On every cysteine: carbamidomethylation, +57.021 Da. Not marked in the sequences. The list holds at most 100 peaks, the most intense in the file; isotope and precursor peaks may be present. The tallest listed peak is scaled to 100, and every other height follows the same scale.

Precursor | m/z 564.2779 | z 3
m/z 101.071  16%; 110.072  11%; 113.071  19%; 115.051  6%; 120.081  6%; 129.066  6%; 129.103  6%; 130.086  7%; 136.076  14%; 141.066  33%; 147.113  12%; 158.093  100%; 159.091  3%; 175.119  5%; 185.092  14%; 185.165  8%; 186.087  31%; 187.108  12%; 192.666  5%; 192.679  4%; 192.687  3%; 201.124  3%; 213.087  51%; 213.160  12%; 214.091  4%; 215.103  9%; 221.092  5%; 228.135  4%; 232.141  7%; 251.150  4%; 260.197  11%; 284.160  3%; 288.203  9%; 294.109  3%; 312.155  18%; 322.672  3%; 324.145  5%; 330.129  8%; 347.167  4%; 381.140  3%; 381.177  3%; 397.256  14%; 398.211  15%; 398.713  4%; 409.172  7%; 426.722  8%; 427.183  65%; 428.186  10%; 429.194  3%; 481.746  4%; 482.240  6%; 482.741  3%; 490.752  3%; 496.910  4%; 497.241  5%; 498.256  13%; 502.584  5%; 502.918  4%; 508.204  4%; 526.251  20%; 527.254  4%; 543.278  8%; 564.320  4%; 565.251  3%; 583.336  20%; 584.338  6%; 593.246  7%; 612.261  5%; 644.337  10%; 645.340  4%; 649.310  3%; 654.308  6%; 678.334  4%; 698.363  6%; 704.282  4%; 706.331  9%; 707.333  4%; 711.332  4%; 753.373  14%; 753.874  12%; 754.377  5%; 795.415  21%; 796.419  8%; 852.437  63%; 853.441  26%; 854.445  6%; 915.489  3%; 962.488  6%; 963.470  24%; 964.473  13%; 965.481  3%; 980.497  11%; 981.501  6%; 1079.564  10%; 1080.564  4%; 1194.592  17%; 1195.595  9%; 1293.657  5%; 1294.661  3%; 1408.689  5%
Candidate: NAPDVDVQGPDWHLK
Reliability: almost certain
Next best: none
Formula: C75H111N21O24; Monoisotopic mass: 1689.8111 Da; Precursor error: +0.5 ppm; Matched intensity: 77%; Cleavages seen: 13 of 14; From protein: Neuroblast differentiation-associated protein AHNAK (AHNAK, Q09666); Species: Homo sapiens
Assigned peaks: 147.113: y1 | 260.197: y2 | 397.256: y3 | 583.336: y4 | 698.363: y5 | 795.415: y6 | 398.211: y6^2+ | 852.437: y7 | 426.722: y7^2+ | 980.497: y8 | 490.752: y8^2+ | 1079.564: y9 | 1194.592: y10 | 1293.657: y11 | 1408.689: y12 | 753.373: y13^2+ | 502.584: y13^3+ | 186.087: b2 | 497.241: b5 | 612.261: b6 | 711.332: b7 | 129.103: y1-18 | 130.086: y1-17 | 962.488: y8-18 | 963.470: y8-17 | 481.746: y8-18^2+ | 482.240: y8-17^2+ | 381.140: b4-17 | 158.093: a2 | 185.092: internal PD-28 | 187.108: internal DV-28 | 213.087: internal PD | 215.103: internal DV | 228.135: internal VQ | 251.150: internal HL | 312.155: internal PDV | 324.145: internal WH | 330.129: internal DVD | 427.183: internal PDVD | 526.251: internal PDVDV | 649.310: internal PDWHL | 654.308: internal PDVDVQ | 101.071: imm. Q | 110.072: imm. H | 159.091: imm. W | 214.091: internal PD 13C | 398.713: y6^2+ 13C | 428.186: internal PDVD 13C | 482.741: y8-17^2+ 13C | 502.918: y13^3+ 13C | 527.254: internal PDVDV 13C | 584.338: y4 13C | 753.874: y13^2+ 13C | 754.377: y13^2+ 13C2 | 796.419: y6 13C | 853.441: y7 13C | 854.445: y7 13C2 | 964.473: y8-17 13C | 965.481: y8-17 13C2 | 981.501: y8 13C | 1080.564: y9 13C | 1195.595: y10 13C | 1294.661: y11 13C

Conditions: Taxon: Homo sapiens. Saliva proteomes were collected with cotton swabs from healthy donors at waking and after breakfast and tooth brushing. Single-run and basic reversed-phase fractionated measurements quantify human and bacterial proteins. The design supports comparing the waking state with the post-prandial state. Sample conditions: material: saliva; clinical group: healthy; fraction: 3. Fragmented by HCD.